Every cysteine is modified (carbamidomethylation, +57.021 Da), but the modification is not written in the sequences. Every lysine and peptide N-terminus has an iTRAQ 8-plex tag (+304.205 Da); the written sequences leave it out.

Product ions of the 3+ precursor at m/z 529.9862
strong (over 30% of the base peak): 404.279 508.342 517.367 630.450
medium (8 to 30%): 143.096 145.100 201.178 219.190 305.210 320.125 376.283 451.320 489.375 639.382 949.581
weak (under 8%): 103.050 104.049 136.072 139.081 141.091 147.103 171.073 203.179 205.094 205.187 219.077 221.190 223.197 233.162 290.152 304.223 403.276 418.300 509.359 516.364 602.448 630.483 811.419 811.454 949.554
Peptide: VIIFGDMGK (prob. 0.99)
Chemical formula: C59[13C]14H122N16[15N]2O18S
Calculated monoisotopic mass: 1586.9316 Da
Intensity explained: 61%
Measured neutral mass: 1586.937 Da
What each peak is:
  404.279 b1
  517.367 b2
  508.342 y2
  630.450 b3
  451.320 y1
  376.283 a1
  320.125 internal FGD
  639.382 y3
  489.375 a2
  602.448 a3

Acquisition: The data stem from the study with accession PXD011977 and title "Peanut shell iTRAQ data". organism=Arachis hypogaea. Conditions of this sample: run type: fraction series; material: shell; extract: high-pH reversed-phase peptide fraction; itraq channels: mixed treatment conditions. Enzyme: trypsin. The mass spectrometer was TripleTOF 5600.